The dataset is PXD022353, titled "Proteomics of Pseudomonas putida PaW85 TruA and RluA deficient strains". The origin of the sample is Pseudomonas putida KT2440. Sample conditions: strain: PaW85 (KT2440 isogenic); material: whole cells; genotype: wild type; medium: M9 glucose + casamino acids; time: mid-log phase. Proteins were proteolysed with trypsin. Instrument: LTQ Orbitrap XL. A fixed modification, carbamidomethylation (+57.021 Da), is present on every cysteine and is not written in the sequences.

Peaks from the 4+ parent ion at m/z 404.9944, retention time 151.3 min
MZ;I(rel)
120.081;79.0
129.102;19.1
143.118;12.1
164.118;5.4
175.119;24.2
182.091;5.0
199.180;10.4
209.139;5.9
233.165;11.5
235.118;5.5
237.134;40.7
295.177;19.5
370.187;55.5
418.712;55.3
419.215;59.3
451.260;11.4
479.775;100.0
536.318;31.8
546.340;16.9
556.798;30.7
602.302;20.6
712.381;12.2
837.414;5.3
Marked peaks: 175.119 = y1 | 451.260 = y8++ | 479.775 = y9++ | 536.318 = y10++ | 237.134 = b2 | 546.340 = b5 | 209.139 = a2
Shortlist:
- HVPIVLGGIEASLRR, 90%
Calculated mass: 1615.9522 Da
Bond coverage: 5 of 14
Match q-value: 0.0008
From protein: UPF0313 protein PP_4872 (PP_4872, Q88DF3)
Residues: 148-162
Organism: Pseudomonas putida